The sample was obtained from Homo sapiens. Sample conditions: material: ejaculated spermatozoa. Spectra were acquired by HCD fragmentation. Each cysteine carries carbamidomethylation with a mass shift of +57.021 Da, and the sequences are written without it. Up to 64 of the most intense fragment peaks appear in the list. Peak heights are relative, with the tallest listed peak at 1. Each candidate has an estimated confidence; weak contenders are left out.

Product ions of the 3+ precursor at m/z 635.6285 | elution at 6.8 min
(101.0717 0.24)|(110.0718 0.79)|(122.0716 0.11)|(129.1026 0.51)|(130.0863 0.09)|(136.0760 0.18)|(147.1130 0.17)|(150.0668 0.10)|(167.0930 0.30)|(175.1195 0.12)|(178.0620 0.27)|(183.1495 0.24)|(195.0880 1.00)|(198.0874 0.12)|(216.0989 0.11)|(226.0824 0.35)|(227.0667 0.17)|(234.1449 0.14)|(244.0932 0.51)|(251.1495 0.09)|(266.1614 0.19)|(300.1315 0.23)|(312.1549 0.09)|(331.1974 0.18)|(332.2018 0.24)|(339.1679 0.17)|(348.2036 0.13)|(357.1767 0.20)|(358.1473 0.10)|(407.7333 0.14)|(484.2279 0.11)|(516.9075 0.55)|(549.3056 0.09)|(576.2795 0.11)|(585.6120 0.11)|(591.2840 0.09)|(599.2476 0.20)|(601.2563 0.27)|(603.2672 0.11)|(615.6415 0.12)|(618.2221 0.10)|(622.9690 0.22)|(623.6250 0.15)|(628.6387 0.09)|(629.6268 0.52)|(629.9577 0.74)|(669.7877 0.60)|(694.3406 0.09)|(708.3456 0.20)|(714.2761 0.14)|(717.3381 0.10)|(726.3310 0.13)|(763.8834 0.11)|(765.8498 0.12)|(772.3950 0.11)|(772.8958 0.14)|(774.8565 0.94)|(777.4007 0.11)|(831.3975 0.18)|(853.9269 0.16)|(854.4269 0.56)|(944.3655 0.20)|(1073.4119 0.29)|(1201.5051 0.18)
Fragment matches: GH internal 195.0880 | y13++ 774.8565 | immonium H 110.0718 | parent-NH3+++ 629.9577 | y11++ 669.7877 | y13+++ 516.9075 | parent-H2O+++ 629.6268 | b2 244.0932 | b2-H2O 226.0824 | GH-CO internal 167.0930 | y9 1073.4119 | y10++ 601.2563 | a1 101.0717 | y5++ 300.1315 | b3 357.1767 | y5 599.2476 | y8 944.3655 | HK internal 266.1614 | y10 1201.5051 | y14++ 831.3975 | b2-NH3 227.0667 | b3-H2O 339.1679 | b7-H2O++ 407.7333 | y6 714.2761 | PIH internal 348.2036 | y12++ 726.3310 | y13-H2O++ 765.8498 | a2 216.0989 | y4 484.2279 | IH internal 251.1495 | b5-H2O 549.3056
Hits:
- QDIPIHKETEDDRGHD (prob. 99%)
Calculated mass: 1903.8660 Da; Protein: N(4)-(beta-N-acetylglucosaminyl)-L-asparaginase (AGA, P20933); Species: Homo sapiens; Order taken from the database: Q1-D2, T9-E10, R13-D16